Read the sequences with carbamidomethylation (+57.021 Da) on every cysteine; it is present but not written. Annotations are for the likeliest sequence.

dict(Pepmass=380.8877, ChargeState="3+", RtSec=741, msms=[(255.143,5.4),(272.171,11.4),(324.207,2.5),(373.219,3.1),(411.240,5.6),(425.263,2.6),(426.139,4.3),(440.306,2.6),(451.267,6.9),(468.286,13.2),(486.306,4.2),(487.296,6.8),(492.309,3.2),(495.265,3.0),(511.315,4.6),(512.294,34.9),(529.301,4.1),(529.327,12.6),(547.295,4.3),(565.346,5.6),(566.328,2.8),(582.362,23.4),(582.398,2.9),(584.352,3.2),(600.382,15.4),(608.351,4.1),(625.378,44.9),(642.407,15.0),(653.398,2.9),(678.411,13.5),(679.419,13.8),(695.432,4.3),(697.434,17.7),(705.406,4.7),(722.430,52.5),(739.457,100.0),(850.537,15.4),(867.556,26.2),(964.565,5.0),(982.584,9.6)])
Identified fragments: {"y2 +PR": 272.171, "y4 +TR": 529.327, "y5 +L": 642.407, "y6 +P": 739.457, "y7 +K": 867.556, "y8 +D": 982.584, "y2-NH3": 255.143, "y4-H2O": 511.315, "y4-NH3": 512.294, "y5-NH3": 625.378, "y6-NH3": 722.430, "y7-NH3": 850.537, "y8-H2O": 964.565, "PLTRP internal": 565.346}
Proposed peptide: GTDKPLTRPR
Confidence: secure
Lower-ranked matches: none found
Chemical formula: C48H85N17O15
Calculated monoisotopic mass: 1139.6411 Da
Backbone bonds with an ion: 6 of 9
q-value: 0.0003
Source protein: Inosine-uridine nucleoside N-ribohydrolase (CCNA_02698, A0A0H3CBA8)
Location: 67-76
Observed mass: 1139.641 Da
Order not fixed by the main ion series: G1-T2, T7-R8, P9-R10

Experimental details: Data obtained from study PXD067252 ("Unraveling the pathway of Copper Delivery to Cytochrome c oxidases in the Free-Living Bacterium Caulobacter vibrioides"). The sample is from Caulobacter vibrioides NA1000. Conditions of this sample: strain: NA1000; material: whole cells. The proteins underwent trypsin digestion. The measurements were made on timsTOF Pro.